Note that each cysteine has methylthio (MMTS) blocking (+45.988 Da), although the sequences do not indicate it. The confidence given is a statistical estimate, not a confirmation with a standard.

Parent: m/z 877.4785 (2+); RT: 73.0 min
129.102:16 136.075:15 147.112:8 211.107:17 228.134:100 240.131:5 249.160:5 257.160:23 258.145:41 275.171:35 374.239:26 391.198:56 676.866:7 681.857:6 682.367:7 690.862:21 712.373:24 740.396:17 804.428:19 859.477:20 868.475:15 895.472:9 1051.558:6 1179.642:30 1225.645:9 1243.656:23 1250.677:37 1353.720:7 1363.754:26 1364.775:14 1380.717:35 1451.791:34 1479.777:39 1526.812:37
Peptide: VQYIAGARPWTHVQK
Chance of being right: 0.99
Other candidates: none close
Modified residues: none
Molecular formula: C81H124N24O20
Calculated mass: 1752.9424 Da
Share of listed intensity explained: 91%
Bond coverage: 9 of 14
Protein's organism: Saccharomyces cerevisiae
Precursor neutral mass: 1752.942 Da
Peaks accounted for: 129.10 -> y1-H2O, 136.08 -> Y immonium, 147.11 -> y1, 211.11 -> b2-NH3, 228.13 -> b2, 257.16 -> y2-H2O, 258.15 -> y2-NH3, 275.17 -> y2, 374.24 -> y3, 391.20 -> b3, 681.86 -> b12-H2O++, 690.86 -> b12++, 740.40 -> b13++, 804.43 -> b14++, 859.48 -> b8, 868.48 -> p-H2O++, 895.47 -> y7, 1179.64 -> y10, 1225.65 -> b11-H2O, 1243.66 -> b11, 1250.68 -> y11, 1363.75 -> y12, 1380.72 -> b12, 1451.79 -> a13, 1479.78 -> b13, 1526.81 -> y13

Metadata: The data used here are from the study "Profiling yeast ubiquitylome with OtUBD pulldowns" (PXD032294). Species of origin: Saccharomyces cerevisiae. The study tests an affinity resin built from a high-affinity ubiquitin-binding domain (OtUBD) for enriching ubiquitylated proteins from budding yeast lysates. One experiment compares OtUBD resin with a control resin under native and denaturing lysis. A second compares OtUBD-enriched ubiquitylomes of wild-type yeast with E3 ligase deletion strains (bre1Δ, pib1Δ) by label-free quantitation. Conditions of this sample: material: whole cell lysate, affinity pulldown eluate; medium: YPD; time: mid-exponential phase. The sample was digested using trypsin. Data acquired on Q Exactive.